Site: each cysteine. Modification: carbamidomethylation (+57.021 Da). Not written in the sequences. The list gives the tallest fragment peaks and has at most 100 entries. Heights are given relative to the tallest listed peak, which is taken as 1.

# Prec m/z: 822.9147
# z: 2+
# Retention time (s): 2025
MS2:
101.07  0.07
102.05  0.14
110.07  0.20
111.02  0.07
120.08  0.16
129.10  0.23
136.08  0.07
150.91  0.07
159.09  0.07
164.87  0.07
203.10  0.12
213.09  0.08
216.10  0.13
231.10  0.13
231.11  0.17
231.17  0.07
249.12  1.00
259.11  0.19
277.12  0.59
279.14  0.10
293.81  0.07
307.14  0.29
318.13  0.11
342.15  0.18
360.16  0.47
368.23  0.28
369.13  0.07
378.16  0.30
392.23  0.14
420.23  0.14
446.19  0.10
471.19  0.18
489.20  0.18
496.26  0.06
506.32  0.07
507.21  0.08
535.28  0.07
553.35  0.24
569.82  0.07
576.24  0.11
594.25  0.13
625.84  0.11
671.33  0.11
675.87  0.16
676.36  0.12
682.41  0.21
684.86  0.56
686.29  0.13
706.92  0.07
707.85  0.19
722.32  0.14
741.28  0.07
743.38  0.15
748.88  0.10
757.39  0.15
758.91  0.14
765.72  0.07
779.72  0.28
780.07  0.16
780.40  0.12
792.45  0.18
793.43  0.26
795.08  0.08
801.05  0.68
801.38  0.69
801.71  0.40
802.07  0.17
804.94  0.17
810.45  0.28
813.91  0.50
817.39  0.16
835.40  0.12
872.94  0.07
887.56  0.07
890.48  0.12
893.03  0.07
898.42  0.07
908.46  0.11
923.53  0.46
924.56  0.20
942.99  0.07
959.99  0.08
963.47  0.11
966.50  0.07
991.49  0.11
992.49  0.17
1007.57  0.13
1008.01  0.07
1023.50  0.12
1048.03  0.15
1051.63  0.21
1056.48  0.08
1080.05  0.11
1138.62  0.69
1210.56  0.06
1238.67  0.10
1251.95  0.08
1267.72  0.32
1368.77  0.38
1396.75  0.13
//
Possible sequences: {"EFTESQLQEGKHVI": "99%"}
Mods: none
Monoisotopic mass: 1643.8155 Da
Share of listed intensity explained: 44%
Cleavages seen: 9 of 13
Source protein: Transgelin (TAGLN, Q01995)
Protein positions: 162-175
Residues whose order the peaks leave open: E1-F2, Q8-E9, G10-K11, V13-I14
Peak assignments:
y2: 231.17
y3: 368.23
y5: 553.35
y7: 810.45
y8: 923.53
y10: 1138.62
y10^2: 569.82
y12^2: 684.86
b2: 277.12
b3: 378.16
b4: 507.21
b5: 594.25
b7: 835.40
b12^2: 707.85
y7-NH3: 793.43
y12-NH3^2: 676.36
b2-H2O: 259.11
b3-H2O: 360.16
b4-H2O: 489.20
b5-H2O: 576.24
a1: 102.05
a2: 249.12
precursor-H2O^2: 813.91
int TE-CO: 203.10
int TE-H2O: 213.09
int SQ: 216.10
int TE: 231.10
int TES: 318.13
Q immonium: 101.07
H immonium: 110.07
F immonium: 120.08

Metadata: Source species: Homo sapiens. Fragmentation type: HCD.